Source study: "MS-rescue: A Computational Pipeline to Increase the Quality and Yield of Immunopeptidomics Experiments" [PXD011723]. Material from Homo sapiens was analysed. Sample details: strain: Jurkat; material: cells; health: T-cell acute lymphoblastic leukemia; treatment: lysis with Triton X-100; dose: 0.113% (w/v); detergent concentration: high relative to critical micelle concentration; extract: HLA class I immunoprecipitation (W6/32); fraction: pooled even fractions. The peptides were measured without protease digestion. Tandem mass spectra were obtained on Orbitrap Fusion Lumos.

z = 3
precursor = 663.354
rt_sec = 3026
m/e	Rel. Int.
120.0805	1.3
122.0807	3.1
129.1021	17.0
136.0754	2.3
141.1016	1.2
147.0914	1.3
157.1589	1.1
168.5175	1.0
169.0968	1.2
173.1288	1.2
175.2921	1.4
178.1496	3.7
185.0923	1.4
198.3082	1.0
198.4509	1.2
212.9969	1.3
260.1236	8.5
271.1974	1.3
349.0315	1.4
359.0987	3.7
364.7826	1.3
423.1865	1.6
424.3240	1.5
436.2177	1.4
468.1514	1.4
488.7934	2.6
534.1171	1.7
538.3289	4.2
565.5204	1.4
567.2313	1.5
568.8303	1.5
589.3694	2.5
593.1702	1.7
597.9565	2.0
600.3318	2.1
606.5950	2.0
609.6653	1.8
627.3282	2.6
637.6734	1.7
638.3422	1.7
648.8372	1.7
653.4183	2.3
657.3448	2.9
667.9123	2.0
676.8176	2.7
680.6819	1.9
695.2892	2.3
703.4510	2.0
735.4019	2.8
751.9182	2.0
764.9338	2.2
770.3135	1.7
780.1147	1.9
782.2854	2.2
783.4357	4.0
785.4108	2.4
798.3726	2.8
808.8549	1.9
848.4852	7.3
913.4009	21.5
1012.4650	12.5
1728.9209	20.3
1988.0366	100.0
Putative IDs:
- SQDRPVDDVKIIKAYPSG (90%)
Chemical formula: C87H142N24O29; Theoretical neutral mass: 1987.0375 Da; Explained intensity: 66%; Cleavages seen: 7 of 17; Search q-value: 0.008
Annotation: 260.1236 -> y(3) +PSG; 423.1865 -> y(4) +Y; 735.4019 -> y(7) +IKA; 848.4852 -> y(8) +I; 488.7934 -> y(9)(2+) +K; 538.3289 -> y(10)(2+) +V; 798.3726 -> b(7); 913.4009 -> b(8) +D; 1012.4650 -> b(9) +V; 627.3282 -> b(11)(2+) +KI; 783.4357 -> b(14)(2+) +IKA; 1728.9209 -> b(15) +Y; 657.3448 -> precursor-18(3+); 1988.0366 -> precursor; 136.0754 -> Imm-Y